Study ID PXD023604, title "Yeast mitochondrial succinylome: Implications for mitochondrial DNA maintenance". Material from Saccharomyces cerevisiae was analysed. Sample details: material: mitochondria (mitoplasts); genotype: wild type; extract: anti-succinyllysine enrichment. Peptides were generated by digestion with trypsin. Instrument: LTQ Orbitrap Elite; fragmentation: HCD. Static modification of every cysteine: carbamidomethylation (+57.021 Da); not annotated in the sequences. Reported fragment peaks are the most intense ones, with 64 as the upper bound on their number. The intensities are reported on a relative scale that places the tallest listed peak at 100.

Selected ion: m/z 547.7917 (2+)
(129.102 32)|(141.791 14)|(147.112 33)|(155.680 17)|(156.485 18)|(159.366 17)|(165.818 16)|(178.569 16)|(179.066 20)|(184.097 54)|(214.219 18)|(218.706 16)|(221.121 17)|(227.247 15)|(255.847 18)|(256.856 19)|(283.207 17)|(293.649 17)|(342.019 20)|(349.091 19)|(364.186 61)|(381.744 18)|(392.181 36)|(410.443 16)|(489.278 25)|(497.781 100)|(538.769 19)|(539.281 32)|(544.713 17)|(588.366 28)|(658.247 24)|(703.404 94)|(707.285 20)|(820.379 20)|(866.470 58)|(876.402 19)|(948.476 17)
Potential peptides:
1. K[Succinyl]YDEALKK	0.98
PTMs: succinylation on K1
Calculated mass: 1093.5655 Da
Mass error: +3.0 ppm
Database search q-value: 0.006
Measured neutral mass: 1093.569 Da
Order not fixed by the main ion series: E4-A5
Interpreted peaks:
* 147.112 = y1
* 588.366 = y5
* 703.404 = y6
* 866.470 = y7
* 392.181 = b2
* 707.285 = b5
* 820.379 = b6
* 948.476 = b7
* 129.102 = y1-H2O
* 364.186 = a2
* 539.281 = parent-NH3²⁺